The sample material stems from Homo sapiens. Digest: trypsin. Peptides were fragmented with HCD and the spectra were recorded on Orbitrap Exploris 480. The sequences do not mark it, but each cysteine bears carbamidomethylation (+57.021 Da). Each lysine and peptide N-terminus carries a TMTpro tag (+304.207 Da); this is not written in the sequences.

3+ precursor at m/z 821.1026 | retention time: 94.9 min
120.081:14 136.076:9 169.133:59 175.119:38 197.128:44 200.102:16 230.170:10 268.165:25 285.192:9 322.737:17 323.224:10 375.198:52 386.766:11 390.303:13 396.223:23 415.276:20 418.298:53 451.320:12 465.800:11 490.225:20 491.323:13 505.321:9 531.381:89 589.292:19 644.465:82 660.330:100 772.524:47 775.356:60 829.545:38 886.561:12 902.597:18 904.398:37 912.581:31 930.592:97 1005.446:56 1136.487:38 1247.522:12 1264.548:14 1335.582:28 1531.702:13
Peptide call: ILLQGTPVAQMTEDAVDAER (99%)
Precursor error: +0.2 ppm
Bonds covered: 17 of 19
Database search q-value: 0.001
Protein: Complement C3 (C3, P01024)
Location: 980-999
Organism: Homo sapiens
Precursor neutral mass: 2460.286 Da
Order not fixed by the main ion series: P7-V8, A18-E19
Peak annotations:
  175.119 y1
  375.198 y3
  490.225 y4
  589.292 y5
  660.330 y6
  775.356 y7
  904.398 y8
  1005.446 y9
  1136.487 y10
  1264.548 y11
  1335.582 y12
  1531.702 y14
  418.298 b1
  531.381 b2
  644.465 b3
  772.524 b4
  829.545 b5
  930.592 b6
  1247.522 y11-NH3
  912.581 b6-H2O
  390.303 a1
  902.597 a6
  169.133 PV-CO internal
  197.128 PV internal
  200.102 AQ internal
  268.165 PVA internal
  396.223 PVAQ internal